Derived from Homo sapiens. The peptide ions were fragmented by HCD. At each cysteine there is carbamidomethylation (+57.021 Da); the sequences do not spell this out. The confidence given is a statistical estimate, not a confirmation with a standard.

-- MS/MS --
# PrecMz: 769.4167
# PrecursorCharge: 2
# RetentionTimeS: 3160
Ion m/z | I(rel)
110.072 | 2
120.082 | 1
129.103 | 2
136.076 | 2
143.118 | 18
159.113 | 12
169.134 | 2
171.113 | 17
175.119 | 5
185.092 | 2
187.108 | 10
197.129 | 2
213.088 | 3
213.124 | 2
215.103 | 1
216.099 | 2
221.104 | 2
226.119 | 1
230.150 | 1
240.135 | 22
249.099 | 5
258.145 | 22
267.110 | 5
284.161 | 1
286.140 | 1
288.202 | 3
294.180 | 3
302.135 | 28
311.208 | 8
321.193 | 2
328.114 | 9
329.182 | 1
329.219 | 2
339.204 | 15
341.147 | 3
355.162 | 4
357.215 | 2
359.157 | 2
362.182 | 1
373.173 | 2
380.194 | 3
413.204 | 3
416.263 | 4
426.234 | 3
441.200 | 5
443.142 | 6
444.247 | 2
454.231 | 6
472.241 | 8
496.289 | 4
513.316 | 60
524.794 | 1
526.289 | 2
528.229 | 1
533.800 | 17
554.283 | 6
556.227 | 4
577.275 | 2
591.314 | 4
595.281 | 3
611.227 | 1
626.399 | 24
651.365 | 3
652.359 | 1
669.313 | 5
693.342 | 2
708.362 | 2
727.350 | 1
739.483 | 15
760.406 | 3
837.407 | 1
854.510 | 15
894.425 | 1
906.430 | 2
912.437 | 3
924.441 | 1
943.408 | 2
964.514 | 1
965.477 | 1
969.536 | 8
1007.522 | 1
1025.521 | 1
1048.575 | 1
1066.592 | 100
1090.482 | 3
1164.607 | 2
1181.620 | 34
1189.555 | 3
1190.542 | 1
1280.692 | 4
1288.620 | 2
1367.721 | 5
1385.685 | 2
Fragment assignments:
1066.592: y(10)
513.316: y(5)
1181.620: y(11)
302.135: int. SVD
626.399: y(6)
258.145: b(3)
240.135: b(3)-H2O
143.118: a(2)
533.800: y(10)++
171.113: b(2)
739.483: y(7)
339.204: b(4)-H2O
854.510: y(8)
159.113: int. SV-CO
187.108: int. SV
328.114: int. DPD
969.536: y(9)
472.241: b(5)
454.231: b(5)-H2O
443.142: int. DPDD
554.283: int. PDDIL
441.200: int. PDDI
175.119: y(1)
1367.721: y(13)
1280.692: y(12)
496.289: y(5)-NH3
591.314: y(11)++
416.263: y(4)
213.088: int. DP
760.406: parent-H2O++
288.202: y(2)
912.437: b(9)
444.247: a(5)
357.215: b(4)
329.219: a(4)
185.092: int. DP-CO
894.425: b(9)-H2O
226.119: int. PGA
215.103: int. VD
1048.575: y(10)-H2O
1025.521: b(10)
230.150: a(3)
524.794: y(10)-H2O++
Best candidate: GISVDPDDILPGALR (prob. 99%)
Elemental formula: C67H112N18O23; Calculated monoisotopic mass: 1536.8148 Da; Intensity explained: 82%; Source protein: Ethanolamine kinase 2 (ETNK2, Q9NVF9); Taxon: Homo sapiens